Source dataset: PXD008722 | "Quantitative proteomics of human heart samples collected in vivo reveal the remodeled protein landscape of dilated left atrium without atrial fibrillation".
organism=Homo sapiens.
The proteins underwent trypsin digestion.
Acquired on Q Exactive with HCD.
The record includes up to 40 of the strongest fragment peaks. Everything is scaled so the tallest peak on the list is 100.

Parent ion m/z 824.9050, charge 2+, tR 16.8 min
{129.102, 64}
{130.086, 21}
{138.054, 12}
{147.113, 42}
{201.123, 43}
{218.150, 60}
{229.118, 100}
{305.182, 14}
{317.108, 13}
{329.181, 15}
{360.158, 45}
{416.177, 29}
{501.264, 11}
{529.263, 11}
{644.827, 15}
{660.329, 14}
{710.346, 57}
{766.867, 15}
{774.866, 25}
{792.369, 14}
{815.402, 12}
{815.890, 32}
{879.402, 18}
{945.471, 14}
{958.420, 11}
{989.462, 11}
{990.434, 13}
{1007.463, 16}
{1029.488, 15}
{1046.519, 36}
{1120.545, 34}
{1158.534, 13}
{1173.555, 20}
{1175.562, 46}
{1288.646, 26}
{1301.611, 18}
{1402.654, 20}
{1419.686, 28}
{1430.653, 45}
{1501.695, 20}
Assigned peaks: y2 = 218.150, y3 = 305.182, y7 = 792.369, y8 = 879.402, y9 = 1007.463, y10 = 1120.545, b4 = 416.177, b5 = 529.263, y2-NH3 = 201.123, y9-NH3 = 990.434, a5 = 501.264, int. SND = 317.108, int. IQS = 329.181
Peptide: VSNDIIQSKEDDSKA (0.99)
Modifications: none; Formula: C67H113N19O29; Theoretical neutral mass: 1647.7952 Da; Explained intensity: 27%; Bonds covered: 7 of 14; Measured neutral mass: 1647.795 Da; Order not fixed by the main ion series: V1-D4, K9-D12, K14-A15
Probably co-isolated: VEMLETERGQQEAK/2 at m/z 824.40, with y1 = 147.113, b2 = 229.118, b3 = 360.158, y6 = 660.329, y8 = 945.471, y9 = 1046.519, b10 = 1173.555, y10 = 1175.562, y11 = 1288.646, b11 = 1301.611, y12 = 1419.686, b12 = 1430.653, b13 = 1501.695